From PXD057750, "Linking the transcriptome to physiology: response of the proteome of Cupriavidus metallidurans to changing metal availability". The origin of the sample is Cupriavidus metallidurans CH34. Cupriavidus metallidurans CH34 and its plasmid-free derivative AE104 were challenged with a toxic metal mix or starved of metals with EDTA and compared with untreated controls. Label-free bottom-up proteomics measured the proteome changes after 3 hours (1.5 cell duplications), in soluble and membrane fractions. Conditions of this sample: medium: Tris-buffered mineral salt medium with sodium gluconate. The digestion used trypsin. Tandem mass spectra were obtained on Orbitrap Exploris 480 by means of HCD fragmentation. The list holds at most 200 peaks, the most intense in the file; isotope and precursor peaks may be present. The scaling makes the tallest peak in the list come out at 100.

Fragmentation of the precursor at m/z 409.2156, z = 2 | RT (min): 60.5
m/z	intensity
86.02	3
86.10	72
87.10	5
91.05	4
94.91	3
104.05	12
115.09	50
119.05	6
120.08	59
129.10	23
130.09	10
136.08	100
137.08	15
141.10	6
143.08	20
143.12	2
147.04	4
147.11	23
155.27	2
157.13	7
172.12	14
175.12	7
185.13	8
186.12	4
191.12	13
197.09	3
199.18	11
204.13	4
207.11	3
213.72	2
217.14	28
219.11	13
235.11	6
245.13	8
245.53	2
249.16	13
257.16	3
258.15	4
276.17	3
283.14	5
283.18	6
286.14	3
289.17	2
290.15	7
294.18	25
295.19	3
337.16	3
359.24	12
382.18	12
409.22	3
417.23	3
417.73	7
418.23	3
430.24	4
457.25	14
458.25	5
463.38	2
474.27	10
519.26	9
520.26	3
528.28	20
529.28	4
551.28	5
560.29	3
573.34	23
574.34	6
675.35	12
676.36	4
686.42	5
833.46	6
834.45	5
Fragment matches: 147.11 = y1, 294.18 = y2, 457.25 = y3, 528.28 = y4, 675.35 = y5, 143.08 = b2, 290.15 = b3, 129.10 = y1-H2O, 130.09 = y1-NH3, 276.17 = y2-H2O, 115.09 = a2, 409.22 = parent^2+, 191.12 = internal-AF-CO, 207.11 = internal-AY-CO, 219.11 = internal-AF, 235.11 = internal-AY, 382.18 = internal-FAY, 120.08 = F immonium, 136.08 = Y immonium, 137.08 = Y immonium isotope, 295.19 = y2 isotope, 458.25 = y3 isotope, 529.28 = y4 isotope
ID: AAFAYFK [0.99]
Calculated mass: 816.4170 Da; Explained intensity: 55%; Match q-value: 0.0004